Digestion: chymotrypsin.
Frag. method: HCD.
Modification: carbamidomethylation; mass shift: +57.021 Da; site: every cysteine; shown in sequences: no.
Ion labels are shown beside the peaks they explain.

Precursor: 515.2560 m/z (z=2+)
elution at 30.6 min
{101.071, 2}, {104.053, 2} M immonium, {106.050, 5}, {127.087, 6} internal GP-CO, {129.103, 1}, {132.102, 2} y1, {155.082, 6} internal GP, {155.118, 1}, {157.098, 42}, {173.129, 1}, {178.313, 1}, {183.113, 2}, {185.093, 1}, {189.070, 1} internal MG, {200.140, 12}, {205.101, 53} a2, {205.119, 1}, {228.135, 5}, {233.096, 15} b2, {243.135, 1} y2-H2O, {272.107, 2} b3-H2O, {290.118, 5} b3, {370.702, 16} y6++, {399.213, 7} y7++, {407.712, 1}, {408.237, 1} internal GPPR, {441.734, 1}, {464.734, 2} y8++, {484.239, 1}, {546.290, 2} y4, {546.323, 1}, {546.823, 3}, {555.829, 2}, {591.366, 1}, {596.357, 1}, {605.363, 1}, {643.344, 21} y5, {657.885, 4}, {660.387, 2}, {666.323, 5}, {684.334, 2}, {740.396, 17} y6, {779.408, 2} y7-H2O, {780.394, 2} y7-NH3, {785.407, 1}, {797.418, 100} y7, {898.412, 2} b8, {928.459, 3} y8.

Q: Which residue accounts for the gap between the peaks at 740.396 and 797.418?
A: Delta = 57.022; match: glycine (G) (residue mass 57.021).

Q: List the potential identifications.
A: TMGPPREEL (99%)

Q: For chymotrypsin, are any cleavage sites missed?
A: Zero missed sites.

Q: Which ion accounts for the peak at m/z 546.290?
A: m/z 546.290 is y4: the last 4 residues (REEL), charge 1+.